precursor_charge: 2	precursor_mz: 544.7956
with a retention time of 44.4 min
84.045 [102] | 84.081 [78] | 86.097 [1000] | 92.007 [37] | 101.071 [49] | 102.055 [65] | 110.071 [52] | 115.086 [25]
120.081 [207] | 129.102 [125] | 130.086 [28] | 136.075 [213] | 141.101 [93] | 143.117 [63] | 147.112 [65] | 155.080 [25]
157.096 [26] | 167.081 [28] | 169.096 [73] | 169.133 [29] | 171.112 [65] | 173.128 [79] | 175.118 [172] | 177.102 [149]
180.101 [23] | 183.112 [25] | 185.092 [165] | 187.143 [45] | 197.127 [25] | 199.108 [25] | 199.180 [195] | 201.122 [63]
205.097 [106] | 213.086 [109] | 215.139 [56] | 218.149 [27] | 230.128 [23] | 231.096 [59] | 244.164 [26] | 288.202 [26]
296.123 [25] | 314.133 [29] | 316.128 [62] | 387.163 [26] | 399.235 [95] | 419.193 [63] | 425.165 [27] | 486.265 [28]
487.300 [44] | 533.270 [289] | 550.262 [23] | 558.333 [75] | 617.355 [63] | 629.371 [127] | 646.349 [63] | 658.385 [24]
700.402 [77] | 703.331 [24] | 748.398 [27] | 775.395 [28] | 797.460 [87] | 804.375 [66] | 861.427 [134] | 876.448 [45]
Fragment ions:
175.12,y1 +R
288.20,y2 +L
487.30,y4 +AQ
558.33,y5 +A
629.37,y6 +A
700.40,y7 +A
797.46,y8 +P
399.24,y8^2+
205.10,b2 +GF
177.10,a2
141.10,int PA-28
157.10,int SP-28
167.08,int SP-18
169.10,int PA
185.09,int SP
84.05,imm Q-17
86.10,imm L/I
101.07,imm Q
120.08,imm F
Assignment: GFSPAAAAQLR (prob. 99%)
Precursor error: -0.7 ppm; Intensity explained: 50%; Bonds covered: 8 of 10; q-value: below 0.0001; Organism: Phaeocystis antarctica; Order not fixed by the main ion series: G1-F2, A8-Q9

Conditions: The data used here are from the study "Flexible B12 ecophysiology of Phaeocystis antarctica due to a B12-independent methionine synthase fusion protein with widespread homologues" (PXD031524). Material from Phaeocystis antarctica was analysed. The protease used was trypsin. Acquisition instrument: Q Exactive.